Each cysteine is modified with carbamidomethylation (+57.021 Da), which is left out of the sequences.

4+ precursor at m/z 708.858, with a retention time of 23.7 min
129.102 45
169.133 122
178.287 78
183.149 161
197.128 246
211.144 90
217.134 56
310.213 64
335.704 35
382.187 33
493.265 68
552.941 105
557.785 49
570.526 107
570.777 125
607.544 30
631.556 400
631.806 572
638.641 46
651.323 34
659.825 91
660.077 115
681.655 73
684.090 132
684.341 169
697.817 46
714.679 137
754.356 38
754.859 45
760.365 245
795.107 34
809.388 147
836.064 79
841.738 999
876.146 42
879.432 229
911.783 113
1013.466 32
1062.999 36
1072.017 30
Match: VPLPFHVEQEAREGEEWERELPR (0.99)
Chemical formula: C126H190N36O39
Monoisotopic mass: 2831.3991 Da
Intensity explained: 85%
From protein: thioredoxin-dependent peroxiredoxin (Prdx4, B1AZS9)
Order taken from the database: Q9-E10, A11-E15, W17-E18, R19-R23
Interpreted peaks:
129.102 45 ?
169.133 122 a2
178.287 78 ?
183.149 161 int PL-CO
197.128 246 b2
211.144 90 int PL
217.134 56 ?
310.213 64 b3
335.704 35 y5 2+
382.187 33 int PFH
493.265 68 y7 2+
552.941 105 y13 3+
557.785 49 y8 2+
570.526 107 ?
570.777 125 ?
607.544 30 ?
631.556 400 y20 4+
631.806 572 y20 4+ M+1
638.641 46 y15 3+
651.323 34 ?
659.825 91 y21 4+
660.077 115 y21 4+ M+1
681.655 73 y16 3+
684.090 132 y22 4+
684.341 169 y22 4+ M+1
697.817 46 ?
714.679 137 y17 3+
754.356 38 ?
754.859 45 ?
760.365 245 y18 3+
795.107 34 ?
809.388 147 y19 3+
836.064 79 ?
841.738 999 y20 3+
876.146 42 ?
879.432 229 y21 3+
911.783 113 y22 3+
1013.466 32 y16-NH3 2+
1062.999 36 y17-NH3 2+
1072.017 30 ?

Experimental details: The sample originates from Mus musculus. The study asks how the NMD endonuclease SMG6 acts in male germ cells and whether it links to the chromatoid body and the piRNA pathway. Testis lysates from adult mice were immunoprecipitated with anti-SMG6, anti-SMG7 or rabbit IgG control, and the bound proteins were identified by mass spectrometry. Experimental condition: material: chromatoid body from testis; genotype: control (Smg6 floxed, Ngn3-Cre negative); extract: DDX4 immunoprecipitation (chromatoid body isolation). The protease used was trypsin. How were the spectra acquired? On LTQ Orbitrap Elite, using HCD.